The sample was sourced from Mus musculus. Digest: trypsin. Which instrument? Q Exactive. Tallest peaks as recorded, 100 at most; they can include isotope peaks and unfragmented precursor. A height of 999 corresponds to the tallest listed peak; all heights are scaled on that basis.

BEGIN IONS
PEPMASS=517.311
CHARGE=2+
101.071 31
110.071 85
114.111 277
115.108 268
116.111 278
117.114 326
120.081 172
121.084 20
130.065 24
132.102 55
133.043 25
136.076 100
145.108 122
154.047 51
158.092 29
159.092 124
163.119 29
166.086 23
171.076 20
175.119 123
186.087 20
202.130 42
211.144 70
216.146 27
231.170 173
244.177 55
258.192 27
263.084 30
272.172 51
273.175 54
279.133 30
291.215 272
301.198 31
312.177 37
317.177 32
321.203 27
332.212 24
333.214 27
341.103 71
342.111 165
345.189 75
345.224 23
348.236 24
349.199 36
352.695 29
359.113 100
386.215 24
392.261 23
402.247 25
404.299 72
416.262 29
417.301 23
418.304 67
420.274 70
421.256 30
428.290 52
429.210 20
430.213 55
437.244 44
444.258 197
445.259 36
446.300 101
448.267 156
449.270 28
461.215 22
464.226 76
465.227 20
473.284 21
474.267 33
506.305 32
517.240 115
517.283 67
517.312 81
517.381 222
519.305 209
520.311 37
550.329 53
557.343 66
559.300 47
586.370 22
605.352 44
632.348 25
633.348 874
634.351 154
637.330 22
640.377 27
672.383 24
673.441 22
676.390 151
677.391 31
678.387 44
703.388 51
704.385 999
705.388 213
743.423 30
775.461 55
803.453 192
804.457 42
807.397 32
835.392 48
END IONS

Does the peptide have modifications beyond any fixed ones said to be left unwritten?
Yes. Reportable: an iTRAQ 4-plex tag on the N-terminus.

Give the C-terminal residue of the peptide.
It is leucine or isoleucine (L/I).

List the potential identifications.
  (itraq4)-VGFANAVVL - very high, 99%

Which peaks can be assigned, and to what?
114.111 (reporter), 115.108 (reporter), 116.111 (reporter), 117.114 (reporter), 120.081 (Imm-F), 121.084 (Imm-F+i), 132.102 (y1), 145.108 (whole tag), 158.092 (AN-CO internal), 186.087 (AN internal), 231.170 (y2), 244.177 (b1), 301.198 (b2), 420.274 (a3), 448.267 (b3), 449.270 (b3+i), 517.312 (precursor^2), 519.305 (b4), 520.311 (b4+i), 605.352 (a5), 633.348 (b5), 634.351 (b5+i), 676.390 (a6), 677.391 (a6+i), 704.385 (b6), 705.388 (b6+i), 775.461 (a7), 803.453 (b7), 804.457 (b7+i)

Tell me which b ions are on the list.
b1, b2, b3, b4, b5, b6 and b7.

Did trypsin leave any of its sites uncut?
Missed sites: 0.

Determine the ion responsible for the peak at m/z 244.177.
The peak at m/z 244.177 comes from b1, that is, the first residue (V), charge 1+.

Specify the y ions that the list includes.
y1 and y2.